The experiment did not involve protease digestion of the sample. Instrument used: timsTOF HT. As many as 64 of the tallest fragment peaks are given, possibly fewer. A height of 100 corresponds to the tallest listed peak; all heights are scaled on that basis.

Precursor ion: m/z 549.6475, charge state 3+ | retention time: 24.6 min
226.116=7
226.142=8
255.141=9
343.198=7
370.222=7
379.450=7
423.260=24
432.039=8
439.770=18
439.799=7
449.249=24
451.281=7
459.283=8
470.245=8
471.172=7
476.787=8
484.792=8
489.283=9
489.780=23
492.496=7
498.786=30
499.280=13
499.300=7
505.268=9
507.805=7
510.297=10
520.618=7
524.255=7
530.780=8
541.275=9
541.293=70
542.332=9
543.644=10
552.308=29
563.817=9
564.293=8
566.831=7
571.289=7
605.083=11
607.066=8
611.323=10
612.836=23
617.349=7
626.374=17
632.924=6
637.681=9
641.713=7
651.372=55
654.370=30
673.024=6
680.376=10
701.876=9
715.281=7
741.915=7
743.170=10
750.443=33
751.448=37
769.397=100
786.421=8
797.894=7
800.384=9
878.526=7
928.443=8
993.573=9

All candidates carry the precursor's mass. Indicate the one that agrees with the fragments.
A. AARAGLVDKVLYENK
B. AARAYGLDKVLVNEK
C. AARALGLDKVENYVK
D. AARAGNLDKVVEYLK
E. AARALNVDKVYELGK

Answer: D
The b and y ion matches total 1 for A, 1 for B, 1 for C, 14 for D and 1 for E.

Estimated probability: 99%
Fragment matches:
343.198	internal DKV
370.222	b4
423.260	y3
439.770	y7++
449.249	b9++
489.780	b10-H2O++
498.786	b10++
505.268	internal VEYL
524.255	b6-NH3
541.275	b6
543.644	parent-H2O+++
552.308	y4
612.836	b12++
626.374	a7
651.372	y5
654.370	b7
741.915	b14-H2O++
750.443	y6
769.397	b8
878.526	y7
993.573	y8